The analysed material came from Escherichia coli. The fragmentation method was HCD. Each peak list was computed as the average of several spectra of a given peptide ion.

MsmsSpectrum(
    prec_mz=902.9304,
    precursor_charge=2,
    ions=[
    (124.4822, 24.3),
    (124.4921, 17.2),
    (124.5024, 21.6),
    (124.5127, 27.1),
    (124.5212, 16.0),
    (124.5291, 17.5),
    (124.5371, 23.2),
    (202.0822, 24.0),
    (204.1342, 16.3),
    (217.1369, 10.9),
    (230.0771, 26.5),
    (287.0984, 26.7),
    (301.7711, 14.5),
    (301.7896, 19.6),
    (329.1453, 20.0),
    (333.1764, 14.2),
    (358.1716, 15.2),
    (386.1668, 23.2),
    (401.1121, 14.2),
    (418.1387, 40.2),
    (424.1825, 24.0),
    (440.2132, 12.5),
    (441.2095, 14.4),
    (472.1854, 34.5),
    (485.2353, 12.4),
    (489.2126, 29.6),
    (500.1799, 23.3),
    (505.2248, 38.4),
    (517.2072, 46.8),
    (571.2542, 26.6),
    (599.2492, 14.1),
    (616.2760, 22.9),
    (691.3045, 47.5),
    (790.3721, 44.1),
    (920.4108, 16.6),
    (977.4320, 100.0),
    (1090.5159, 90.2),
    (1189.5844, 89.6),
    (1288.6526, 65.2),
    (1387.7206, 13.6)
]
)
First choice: MGN(deam)NVVVLGTQWGDEGK
Confidence: medium
Alternatives: MGNN(deam)VVVLGTQWGDEGK [very low]
Protein match: Adenylosuccinate synthetase (purA, P0A7D4); Protein positions: 1-17; Taxon: Escherichia coli
Peak annotations under the best match: internal-N(deam)N-CO = 202.0822, y2 = 204.1342, internal-N(deam)N = 230.0771, internal-GN(deam)N = 287.0984, internal-N(deam)NV = 329.1453, y3 = 333.1764, internal-GN(deam)NV = 386.1668, b4-NH3 = 401.1121, b4 = 418.1387, a5 = 489.2126, b5-NH3 = 500.1799, y5 = 505.2248, b5 = 517.2072, b6-NH3 = 599.2492, b6 = 616.2760, y6 = 691.3045, y8 = 920.4108, y9 = 977.4320, y10 = 1090.5159, y11 = 1189.5844, y12 = 1288.6526, y13 = 1387.7206